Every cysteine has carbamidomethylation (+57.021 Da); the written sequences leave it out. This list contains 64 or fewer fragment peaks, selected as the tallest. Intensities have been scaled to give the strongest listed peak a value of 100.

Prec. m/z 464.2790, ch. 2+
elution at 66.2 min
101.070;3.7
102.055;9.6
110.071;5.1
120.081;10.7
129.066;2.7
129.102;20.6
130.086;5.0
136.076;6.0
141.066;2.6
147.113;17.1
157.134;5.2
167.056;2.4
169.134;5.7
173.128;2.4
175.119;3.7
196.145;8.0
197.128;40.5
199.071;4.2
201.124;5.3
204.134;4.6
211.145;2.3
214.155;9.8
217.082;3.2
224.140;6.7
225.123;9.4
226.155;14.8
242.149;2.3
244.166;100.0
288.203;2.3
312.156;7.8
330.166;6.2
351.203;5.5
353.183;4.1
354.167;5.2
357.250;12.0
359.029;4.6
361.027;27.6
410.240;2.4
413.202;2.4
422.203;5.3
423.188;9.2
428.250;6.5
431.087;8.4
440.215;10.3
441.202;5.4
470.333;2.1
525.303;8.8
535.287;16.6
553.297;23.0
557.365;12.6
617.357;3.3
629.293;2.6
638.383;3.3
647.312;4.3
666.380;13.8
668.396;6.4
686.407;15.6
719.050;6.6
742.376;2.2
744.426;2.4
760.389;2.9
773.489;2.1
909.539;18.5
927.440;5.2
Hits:
1. QLESLLPK | almost certain
Modifications: none
Precursor error: -0.3 ppm
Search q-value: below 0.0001
Observed mass: 926.543 Da
Residues the ladder does not order: Q1-L2
Assignments:
mz,ion
147.113,y(1)
244.166,y(2)
357.250,y(3)
470.333,y(4)
557.365,y(5)
686.407,y(6)
242.149,b(2)
129.102,y(1)-H2O
130.086,y(1)-NH3
226.155,y(2)-H2O
668.396,y(6)-H2O
224.140,b(2)-H2O
225.123,b(2)-NH3
353.183,b(3)-H2O
354.167,b(3)-NH3
440.215,b(4)-H2O
441.202,b(4)-NH3
553.297,b(5)-H2O
666.380,b(6)-H2O
101.070,a(1)
214.155,a(2)
173.128,internal-SL-CO
199.071,internal-ES-H2O
201.124,internal-SL
211.145,internal-LP
217.082,internal-ES
312.156,internal-LES-H2O
330.166,internal-LES
102.055,immonium E

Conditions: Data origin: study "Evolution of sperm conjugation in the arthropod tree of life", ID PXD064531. Protease for the digest: trypsin. Which instrument? Orbitrap Fusion Lumos.